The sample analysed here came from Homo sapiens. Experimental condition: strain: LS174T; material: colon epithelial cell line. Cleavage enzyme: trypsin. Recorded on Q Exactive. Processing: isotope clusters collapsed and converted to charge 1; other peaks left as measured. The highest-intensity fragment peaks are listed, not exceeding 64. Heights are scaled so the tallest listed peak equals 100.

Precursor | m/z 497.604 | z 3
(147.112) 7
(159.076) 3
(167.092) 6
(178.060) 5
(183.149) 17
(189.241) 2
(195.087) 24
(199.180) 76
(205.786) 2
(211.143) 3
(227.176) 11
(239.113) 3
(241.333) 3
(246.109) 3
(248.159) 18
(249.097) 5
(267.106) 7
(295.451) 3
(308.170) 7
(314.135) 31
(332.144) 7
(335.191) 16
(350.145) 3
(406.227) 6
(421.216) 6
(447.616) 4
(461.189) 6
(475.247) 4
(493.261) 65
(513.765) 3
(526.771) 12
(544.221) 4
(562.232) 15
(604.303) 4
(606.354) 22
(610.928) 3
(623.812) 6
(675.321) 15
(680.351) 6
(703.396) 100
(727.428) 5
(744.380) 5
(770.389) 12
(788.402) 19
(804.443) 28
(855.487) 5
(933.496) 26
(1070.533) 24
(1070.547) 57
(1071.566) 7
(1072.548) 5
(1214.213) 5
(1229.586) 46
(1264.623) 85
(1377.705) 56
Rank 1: LIGHHETPLSASTK
Conf.: 0.99
Modified residues: none; Formula: C65H107N19O21; Calculated mass: 1489.7889 Da; Share of listed intensity explained: 73%; Backbone bonds with an ion: 11 of 13; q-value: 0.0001; Protein match: Serine/threonine-protein kinase/endoribonuclease IRE1 (ERN1, O75460); Residues the ladder does not order: H5-E6, P8-L9
What each peak is: y1 +K 147.112, y2 +T 248.159, y3 +S 335.191, y4 +A 406.227, y5 +S 493.261, y7 +PL 703.396, y8 +T 804.443, y10 +HE 1070.547, y11(2+) +H 604.303, y12 +G 1264.623, y13 +I 1377.705, b2 +LI 227.176, b7 788.402, y5-18 475.247, y10-18(2+) 526.771, y12-18(2+) 623.812, y13-18(2+) 680.351, b7-18 770.389, a2 199.180, int SA 159.076, int GH-28 167.092, int PL-28 183.149, int GH 195.087, int PL 211.143, int HE-28 239.113, int SAS 246.109, int HE-18 249.097, int HE 267.106, int IGH 308.170, int GHH 332.144, int GHHE 461.189